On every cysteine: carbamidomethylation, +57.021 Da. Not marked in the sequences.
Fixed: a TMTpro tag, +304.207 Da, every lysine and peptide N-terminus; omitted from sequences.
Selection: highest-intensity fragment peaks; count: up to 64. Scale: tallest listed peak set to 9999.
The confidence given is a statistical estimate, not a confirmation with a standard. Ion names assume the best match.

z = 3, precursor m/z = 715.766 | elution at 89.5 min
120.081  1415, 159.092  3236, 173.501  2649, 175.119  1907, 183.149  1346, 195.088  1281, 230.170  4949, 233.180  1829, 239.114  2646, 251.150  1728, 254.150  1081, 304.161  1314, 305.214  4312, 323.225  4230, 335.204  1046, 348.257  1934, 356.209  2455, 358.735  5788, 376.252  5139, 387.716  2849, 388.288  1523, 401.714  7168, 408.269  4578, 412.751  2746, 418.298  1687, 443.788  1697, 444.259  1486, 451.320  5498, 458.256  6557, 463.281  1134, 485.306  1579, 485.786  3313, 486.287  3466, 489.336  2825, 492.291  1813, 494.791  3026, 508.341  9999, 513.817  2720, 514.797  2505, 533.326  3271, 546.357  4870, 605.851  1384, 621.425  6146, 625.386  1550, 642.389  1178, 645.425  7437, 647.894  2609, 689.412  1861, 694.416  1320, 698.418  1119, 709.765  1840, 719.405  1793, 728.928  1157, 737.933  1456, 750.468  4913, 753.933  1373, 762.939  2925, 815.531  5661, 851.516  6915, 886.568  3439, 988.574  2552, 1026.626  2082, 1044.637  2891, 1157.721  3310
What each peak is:
y2 508.341
b4 645.425
y5 851.516
y3 621.425
b6 815.531
y1 451.320
b1 376.252
y4 750.468
b3 546.357
cleaved tag 305.214
y6-18^2+ M+1 486.287
b7 886.568
y6-18^2+ 485.786
b10 1157.721
y6^2+ 494.791
b13^2+ 762.939
b9 1044.637
b2 489.336
int(HT) 239.114
b11^2+ 647.894
y6 988.574
b9-18 1026.626
a1 348.257
b12-18^2+ 689.412
precursor-18^3+ 709.765
int(LH) 251.150
b13-18^2+ 753.933
b12^2+ 698.418
Putative IDs:
- ALGVAVATGLHTELGK (0.99)
Calculated mass: 2144.2814 Da | Intensity explained: 55% | Taxon: Rattus norvegicus

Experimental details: Source organism: Rattus norvegicus. Conditions of this sample: material: whole brain. Proteins were cut into peptides with trypsin. Instrument and fragmentation method: Orbitrap Fusion, HCD.